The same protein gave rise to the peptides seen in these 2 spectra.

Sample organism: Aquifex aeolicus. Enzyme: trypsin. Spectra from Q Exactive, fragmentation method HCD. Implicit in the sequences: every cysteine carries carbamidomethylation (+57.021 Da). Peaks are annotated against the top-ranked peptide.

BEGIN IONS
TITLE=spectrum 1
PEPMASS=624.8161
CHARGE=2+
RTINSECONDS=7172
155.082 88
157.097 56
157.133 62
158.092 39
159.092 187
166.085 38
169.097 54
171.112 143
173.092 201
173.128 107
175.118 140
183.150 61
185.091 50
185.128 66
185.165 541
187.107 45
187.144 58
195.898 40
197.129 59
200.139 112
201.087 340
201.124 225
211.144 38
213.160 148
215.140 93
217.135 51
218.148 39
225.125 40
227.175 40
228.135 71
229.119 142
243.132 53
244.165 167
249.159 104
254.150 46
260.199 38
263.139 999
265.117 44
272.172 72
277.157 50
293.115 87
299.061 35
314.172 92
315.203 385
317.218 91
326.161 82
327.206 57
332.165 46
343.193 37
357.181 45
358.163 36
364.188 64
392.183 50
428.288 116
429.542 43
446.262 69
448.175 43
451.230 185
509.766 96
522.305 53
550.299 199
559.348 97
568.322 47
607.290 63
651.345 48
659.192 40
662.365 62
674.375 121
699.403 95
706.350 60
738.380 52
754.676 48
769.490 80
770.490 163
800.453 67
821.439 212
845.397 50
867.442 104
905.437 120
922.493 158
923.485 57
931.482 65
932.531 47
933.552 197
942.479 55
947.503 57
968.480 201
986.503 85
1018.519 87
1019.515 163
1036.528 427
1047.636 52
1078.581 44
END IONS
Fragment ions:
mz,ion
166.09,y1
263.14,y2
364.19,y3
185.13,b2
314.17,b3
451.23,b4
550.30,b5
651.35,b6
738.38,b7
986.50,b9
867.44,b8-H2O
968.48,b9-H2O
157.13,a2
522.31,a5
Matches: {"AIEHVTSFTPF": "firm"}

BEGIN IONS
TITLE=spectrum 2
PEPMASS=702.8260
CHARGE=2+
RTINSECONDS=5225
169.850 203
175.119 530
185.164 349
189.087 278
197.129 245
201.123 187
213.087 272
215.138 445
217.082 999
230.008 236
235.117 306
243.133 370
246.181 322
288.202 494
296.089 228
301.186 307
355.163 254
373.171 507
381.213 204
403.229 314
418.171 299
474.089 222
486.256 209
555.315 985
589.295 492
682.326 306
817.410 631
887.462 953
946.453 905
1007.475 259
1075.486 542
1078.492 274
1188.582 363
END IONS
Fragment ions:
mz,ion
175.12,y1
403.23,y3
589.30,y5
817.41,y7
946.45,y8
1075.49,y9
1188.58,y10
217.08,b2
189.09,a2
Matches: {"SELEEIDAN[Deamidated]EVR": "firm"}

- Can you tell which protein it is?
  mannose-1-phosphate guanylyltransferase (xanB, O66852).

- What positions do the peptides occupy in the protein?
  SELEEIDANEVR (66-77), AIEHVTSFTPF (344-354).

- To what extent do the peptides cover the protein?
  23 of 453 residues; coverage 5%.